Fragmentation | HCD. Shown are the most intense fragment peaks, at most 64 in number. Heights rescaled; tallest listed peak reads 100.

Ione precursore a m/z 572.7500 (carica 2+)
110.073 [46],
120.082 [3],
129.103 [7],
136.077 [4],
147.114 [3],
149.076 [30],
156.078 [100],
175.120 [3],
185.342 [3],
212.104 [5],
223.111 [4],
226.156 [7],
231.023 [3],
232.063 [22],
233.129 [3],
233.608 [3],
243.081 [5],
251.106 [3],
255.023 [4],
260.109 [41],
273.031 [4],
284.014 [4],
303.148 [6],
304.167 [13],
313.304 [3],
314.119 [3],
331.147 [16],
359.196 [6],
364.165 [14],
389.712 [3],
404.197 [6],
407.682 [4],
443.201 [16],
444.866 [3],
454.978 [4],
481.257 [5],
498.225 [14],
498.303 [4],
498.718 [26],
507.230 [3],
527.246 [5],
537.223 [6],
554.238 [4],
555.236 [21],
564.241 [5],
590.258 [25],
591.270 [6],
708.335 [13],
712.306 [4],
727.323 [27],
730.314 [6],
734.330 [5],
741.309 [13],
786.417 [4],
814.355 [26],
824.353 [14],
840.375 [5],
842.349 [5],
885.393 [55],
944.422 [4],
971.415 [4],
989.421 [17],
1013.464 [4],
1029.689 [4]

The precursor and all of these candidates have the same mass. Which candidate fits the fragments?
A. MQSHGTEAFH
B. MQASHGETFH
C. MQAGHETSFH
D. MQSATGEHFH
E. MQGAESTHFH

Answer: B
Ion matches (b and y): 9 for A, 17 for B, 11 for C, 10 for D and 8 for E.

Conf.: 99%
Marked peaks:
ion	m/z
y1	156.078
y8	885.393
imm(H)	110.073
b2	260.109
y6	727.323
y9-NH3(2+)	498.718
y7	814.355
y5	590.258
b5	555.236
b9	989.421
b3	331.147
y8(2+)	443.201
y6(2+)	364.165
y9-H2O(2+)	498.225
b7	741.309
b5-H2O	537.223
y2	303.148
y3	404.197
b2-NH3	243.081
b8	842.349
a5	527.246
precursor-NH3(2+)	564.241
b9-H2O	971.415
y7(2+)	407.682
b3-NH3	314.119
y9(2+)	507.230
imm(F)	120.082